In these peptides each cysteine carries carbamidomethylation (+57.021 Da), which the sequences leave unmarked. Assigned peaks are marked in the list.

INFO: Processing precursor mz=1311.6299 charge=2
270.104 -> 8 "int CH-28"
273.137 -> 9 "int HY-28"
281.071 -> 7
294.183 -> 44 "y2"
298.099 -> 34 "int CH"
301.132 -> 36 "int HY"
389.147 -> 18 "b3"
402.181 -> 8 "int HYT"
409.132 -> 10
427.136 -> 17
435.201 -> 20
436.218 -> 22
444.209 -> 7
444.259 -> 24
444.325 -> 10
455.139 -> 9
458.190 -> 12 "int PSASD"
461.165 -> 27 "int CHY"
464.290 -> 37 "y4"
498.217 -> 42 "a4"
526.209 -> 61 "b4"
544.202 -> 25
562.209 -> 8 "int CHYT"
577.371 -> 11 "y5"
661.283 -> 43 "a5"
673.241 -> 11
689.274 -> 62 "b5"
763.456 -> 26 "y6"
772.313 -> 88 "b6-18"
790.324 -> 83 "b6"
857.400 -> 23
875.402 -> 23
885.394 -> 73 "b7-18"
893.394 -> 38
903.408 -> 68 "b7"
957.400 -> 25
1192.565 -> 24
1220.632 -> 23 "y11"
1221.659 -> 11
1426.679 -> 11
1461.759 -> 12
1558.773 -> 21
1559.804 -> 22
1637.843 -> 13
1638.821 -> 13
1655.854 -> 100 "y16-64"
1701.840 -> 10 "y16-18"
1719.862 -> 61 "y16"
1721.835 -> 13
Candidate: VECHYTLPPGTM(ox)PSASDWIGIFK
Probability correct: 90%
Modified residues: oxidation on M12; Formula: C119H176N28O35S2; Error: +6.0 ppm; From protein: Calcium-binding and coiled-coil domain-containing protein 1 (CALCOCO1, Q9P1Z2); Protein positions: 30-52; Taxon: Homo sapiens; Neutral mass: 2621.245 Da; Order not shown by the fragments: V1-C3, P8-M12, P13-D17, G20-I21, F22-K23

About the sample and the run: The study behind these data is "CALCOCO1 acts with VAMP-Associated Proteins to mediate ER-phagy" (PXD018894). Organism: Homo sapiens. Recorded for this sample: strain: Flp-In T-REx HEK293; material: cell lysate; genotype: stable expression of EGFP-CALCOCO1; treatment: bait: EGFP-CALCOCO1; extract: GFP immunoprecipitate. Protease: trypsin. Setup: Q Exactive, HCD.